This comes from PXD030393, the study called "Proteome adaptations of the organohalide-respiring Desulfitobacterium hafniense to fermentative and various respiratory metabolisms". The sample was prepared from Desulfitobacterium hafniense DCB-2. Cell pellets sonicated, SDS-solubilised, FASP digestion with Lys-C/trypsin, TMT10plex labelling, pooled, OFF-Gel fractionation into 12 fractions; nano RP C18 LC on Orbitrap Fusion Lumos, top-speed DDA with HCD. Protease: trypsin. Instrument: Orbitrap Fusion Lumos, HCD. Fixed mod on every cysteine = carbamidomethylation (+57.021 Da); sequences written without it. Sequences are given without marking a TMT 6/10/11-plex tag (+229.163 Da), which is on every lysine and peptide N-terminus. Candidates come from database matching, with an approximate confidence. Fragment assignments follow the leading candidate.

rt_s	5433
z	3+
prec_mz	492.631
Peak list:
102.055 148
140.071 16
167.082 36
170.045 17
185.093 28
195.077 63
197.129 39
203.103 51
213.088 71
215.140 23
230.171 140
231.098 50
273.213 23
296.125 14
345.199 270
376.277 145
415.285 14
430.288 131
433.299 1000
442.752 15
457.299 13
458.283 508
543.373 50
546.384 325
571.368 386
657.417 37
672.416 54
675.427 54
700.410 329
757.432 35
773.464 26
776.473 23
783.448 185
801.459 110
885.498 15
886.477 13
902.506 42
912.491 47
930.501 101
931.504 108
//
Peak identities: 376.277 (y1), 433.299 (y2), 546.384 (y3), 675.427 (y4), 776.473 (y5), 345.199 (b1), 458.283 (b2), 571.368 (b3), 700.410 (b4), 801.459 (b5), 930.501 (b6), 415.285 (y2-H2O), 657.417 (y4-H2O), 783.448 (b5-H2O), 912.491 (b6-H2O), 430.288 (a2), 543.373 (a3), 672.416 (a4), 773.464 (a5), 902.506 (a6), 203.103 (int. ET-CO), 213.088 (int. ET-H2O), 231.098 (int. ET), 102.055 (immonium E), 230.171 (tag ion), 931.504 (b6 iso1)
Top hit: DIIETELGK
ID confidence: near certain, 99%
Calculated monoisotopic mass: 1474.8649 Da; Intensity explained: 93%; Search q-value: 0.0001; From protein: DUF1573 domain-containing protein (Dhaf_0391, B8G1T5); Protein's organism: Desulfitobacterium hafniense; Observed mass: 1474.871 Da